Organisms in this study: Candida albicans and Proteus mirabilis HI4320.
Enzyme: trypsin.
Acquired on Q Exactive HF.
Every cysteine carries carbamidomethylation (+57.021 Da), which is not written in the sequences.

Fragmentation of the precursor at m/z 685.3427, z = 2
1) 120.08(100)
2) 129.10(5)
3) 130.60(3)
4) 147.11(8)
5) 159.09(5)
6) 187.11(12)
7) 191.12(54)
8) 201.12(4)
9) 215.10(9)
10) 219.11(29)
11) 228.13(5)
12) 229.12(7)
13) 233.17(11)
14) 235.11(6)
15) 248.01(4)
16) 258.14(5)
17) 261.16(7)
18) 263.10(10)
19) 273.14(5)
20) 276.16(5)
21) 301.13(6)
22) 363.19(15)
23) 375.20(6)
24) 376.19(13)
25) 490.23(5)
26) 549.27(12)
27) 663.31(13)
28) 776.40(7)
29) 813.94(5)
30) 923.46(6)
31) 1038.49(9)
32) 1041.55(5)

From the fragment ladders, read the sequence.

For precursor m/z 685.3427 and charge 2+: neutral mass 1368.671 Da.

Series: y; read from: C-terminus; start: water plus a proton (19.018):
y1 147.11: +128.09 = K
y2 276.16: +129.05 = E
y3 363.19: +87.03 = S
y4 549.27: +186.08 = W
y5 663.31: +114.04 = N
y6 776.40: +113.09 = L/I
y7 923.46: +147.06 = F
y8 1038.49: +115.03 = D
Last y -> MH+ (whole peptide): 331.19 = an open gap

These steps get as far as (331.19 Da)DFLNWSEK, leaving the gaps open. Each L may be isoleucine.

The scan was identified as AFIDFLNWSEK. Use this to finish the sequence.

The gap of 331.19 is AFI, calculated 331.190.
Peptide mass: 1368.671 Da (calculated).

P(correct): 99%
Fragment assignments:
  147.11 y1
  276.16 y2
  363.19 y3
  549.27 y4
  663.31 y5
  776.40 y6
  923.46 y7
  1038.49 y8
  219.11 b2
  129.10 y1-H2O
  258.14 y2-H2O
  191.12 a2
  201.12 int(ID-CO)
  228.13 int(LN)
  229.12 int(ID)
  233.17 int(FI-CO)
  235.11 int(DF-CO)
  261.16 int(FI)
  263.10 int(DF)
  273.14 int(NW-CO)
  301.13 int(NW)
  375.20 int(FLN)
  376.19 int(FID)
  490.23 int(DFLN)
  120.08 immonium F
  159.09 immonium W